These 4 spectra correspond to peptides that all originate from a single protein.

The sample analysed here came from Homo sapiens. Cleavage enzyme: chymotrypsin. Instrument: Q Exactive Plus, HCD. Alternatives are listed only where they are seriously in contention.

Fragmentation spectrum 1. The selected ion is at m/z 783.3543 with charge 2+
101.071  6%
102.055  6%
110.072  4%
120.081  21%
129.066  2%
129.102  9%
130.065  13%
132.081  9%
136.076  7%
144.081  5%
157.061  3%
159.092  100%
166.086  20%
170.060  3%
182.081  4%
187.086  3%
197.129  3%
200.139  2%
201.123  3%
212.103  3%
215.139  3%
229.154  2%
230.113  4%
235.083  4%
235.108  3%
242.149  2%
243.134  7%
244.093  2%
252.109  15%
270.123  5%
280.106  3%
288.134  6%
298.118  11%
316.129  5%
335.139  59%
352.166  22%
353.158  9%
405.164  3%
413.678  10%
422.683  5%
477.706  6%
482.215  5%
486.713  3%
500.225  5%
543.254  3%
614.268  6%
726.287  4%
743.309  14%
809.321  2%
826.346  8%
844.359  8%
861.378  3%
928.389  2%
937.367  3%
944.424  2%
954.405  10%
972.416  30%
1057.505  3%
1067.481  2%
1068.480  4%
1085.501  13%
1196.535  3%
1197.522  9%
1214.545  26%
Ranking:
- NHTFNETQIEWF (0.99)
Interpreted peaks: 166.086: y1, 352.166: y2, 252.109: b2, 353.158: b3, 500.225: b4, 614.268: b5, 743.309: b6, 844.359: b7, 422.683: b7(2+), 972.416: b8, 486.713: b8(2+), 1085.501: b9, 543.254: b9(2+), 1214.545: b10, 235.083: b2-NH3, 482.215: b4-H2O, 726.287: b6-NH3, 826.346: b7-H2O, 413.678: b7-H2O(2+), 954.405: b8-H2O, 477.706: b8-H2O(2+), 1067.481: b9-H2O, 1068.480: b9-NH3, 1196.535: b10-H2O, 1197.522: b10-NH3, 944.424: a8, 1057.505: a9, 212.103: TQ-H2O internal, 215.139: IE-CO internal, 230.113: TQ internal, 242.149: QI internal, 243.134: IE internal, 244.093: NE internal, 288.134: EW-CO internal, 298.118: EW-H2O internal, 316.129: EW internal, 101.071: imm. Q, 102.055: imm. E, 110.072: imm. H, 120.081: imm. F, 159.092: imm. W

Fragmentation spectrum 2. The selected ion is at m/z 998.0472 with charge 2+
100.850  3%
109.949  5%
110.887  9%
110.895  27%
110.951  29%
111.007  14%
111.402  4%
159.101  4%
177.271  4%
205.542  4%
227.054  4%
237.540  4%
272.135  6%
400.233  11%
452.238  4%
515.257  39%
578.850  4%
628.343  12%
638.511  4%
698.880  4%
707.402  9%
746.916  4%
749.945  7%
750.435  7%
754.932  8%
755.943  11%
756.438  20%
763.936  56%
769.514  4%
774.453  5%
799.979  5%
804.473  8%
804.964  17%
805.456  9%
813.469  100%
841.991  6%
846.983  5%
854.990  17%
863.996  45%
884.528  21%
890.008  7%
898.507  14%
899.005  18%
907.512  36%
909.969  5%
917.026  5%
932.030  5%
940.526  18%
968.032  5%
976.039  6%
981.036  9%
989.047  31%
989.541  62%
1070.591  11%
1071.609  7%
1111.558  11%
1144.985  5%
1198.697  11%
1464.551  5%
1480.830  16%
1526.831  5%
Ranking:
- DRKDIKKGEKNTIVTSY (0.99)
Interpreted peaks: 1111.558: y10, 1480.830: y13, 940.526: y16(2+), 272.135: b2, 400.233: b3, 515.257: b4, 628.343: b5, 756.438: b6, 884.528: b7, 1070.591: b9, 1198.697: b10, 707.402: b12(2+), 763.936: b13(2+), 813.469: b14(2+), 863.996: b15(2+), 907.512: b16(2+), 932.030: y16-NH3(2+), 698.880: b12-NH3(2+), 754.932: b13-H2O(2+), 804.473: b14-H2O(2+), 804.964: b14-NH3(2+), 854.990: b15-H2O(2+), 898.507: b16-H2O(2+), 899.005: b16-NH3(2+), 989.047: prec-H2O(2+), 989.541: prec-NH3(2+)

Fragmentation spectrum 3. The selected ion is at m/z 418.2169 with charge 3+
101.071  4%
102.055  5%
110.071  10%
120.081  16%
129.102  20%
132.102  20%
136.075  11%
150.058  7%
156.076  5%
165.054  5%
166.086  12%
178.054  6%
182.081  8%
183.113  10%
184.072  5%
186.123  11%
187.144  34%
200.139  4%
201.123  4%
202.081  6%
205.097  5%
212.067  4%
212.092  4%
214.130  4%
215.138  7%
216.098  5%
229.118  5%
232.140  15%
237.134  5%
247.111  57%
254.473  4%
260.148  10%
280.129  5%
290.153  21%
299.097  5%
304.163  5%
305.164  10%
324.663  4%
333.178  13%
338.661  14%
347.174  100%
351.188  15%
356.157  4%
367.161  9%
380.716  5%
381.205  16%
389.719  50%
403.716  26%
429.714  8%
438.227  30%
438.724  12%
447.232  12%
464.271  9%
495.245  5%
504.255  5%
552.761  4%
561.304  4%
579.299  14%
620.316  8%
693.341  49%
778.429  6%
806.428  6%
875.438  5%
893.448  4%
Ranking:
- RGHLDNISNNL (0.99)
Interpreted peaks: 132.102: y1, 214.130: b2, 351.188: b3, 464.271: b4, 579.299: b5, 290.153: b5(2+), 693.341: b6, 347.174: b6(2+), 806.428: b7, 403.716: b7(2+), 447.232: b8(2+), 504.255: b9(2+), 229.118: y2-NH3, 333.178: b3-H2O, 338.661: b6-NH3(2+), 875.438: b8-H2O, 438.227: b8-H2O(2+), 438.724: b8-NH3(2+), 495.245: b9-H2O(2+), 552.761: b10-NH3(2+), 778.429: a7, 183.113: IS-H2O internal, 184.072: SN-H2O internal, 201.123: IS internal, 202.081: SN internal, 110.071: imm. H

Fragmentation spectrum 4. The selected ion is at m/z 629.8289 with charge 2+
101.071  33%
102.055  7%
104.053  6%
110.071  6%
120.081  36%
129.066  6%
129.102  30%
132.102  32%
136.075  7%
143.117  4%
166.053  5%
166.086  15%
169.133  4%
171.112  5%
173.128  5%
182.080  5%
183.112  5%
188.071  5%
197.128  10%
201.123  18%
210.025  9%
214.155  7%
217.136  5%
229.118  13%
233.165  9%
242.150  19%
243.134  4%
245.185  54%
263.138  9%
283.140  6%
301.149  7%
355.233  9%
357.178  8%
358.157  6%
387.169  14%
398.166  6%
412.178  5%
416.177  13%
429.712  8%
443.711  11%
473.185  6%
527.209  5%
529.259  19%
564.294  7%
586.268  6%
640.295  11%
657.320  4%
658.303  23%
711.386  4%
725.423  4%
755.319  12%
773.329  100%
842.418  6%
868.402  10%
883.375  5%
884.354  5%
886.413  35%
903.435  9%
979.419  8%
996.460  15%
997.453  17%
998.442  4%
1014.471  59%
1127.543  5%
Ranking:
- DGKDLEDLQIL (0.99)
Interpreted peaks: 132.102: y1, 245.185: y2, 301.149: b3, 416.177: b4, 529.259: b5, 658.303: b6, 773.329: b7, 387.169: b7(2+), 886.413: b8, 443.711: b8(2+), 1014.471: b9, 355.233: y3-H2O, 283.140: b3-H2O, 398.166: b4-H2O, 640.295: b6-H2O, 755.319: b7-H2O, 868.402: b8-H2O, 996.460: b9-H2O, 997.453: b9-NH3, 201.123: DL-CO internal, 214.155: LQ-CO internal, 229.118: DL internal, 242.150: LQ internal, 243.134: LE internal, 357.178: DLQ internal, 473.185: DLED internal, 101.071: imm. Q, 102.055: imm. E

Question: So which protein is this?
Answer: Aconitate hydratase, mitochondrial (ACO2, Q99798).

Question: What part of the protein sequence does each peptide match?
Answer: DRKDIKKGEKNTIVTSY (456-472), DGKDLEDLQIL (575-585), RGHLDNISNNL (607-617), NHTFNETQIEWF (755-766).

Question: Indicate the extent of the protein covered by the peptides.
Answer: 51 of 780 residues; coverage 7%.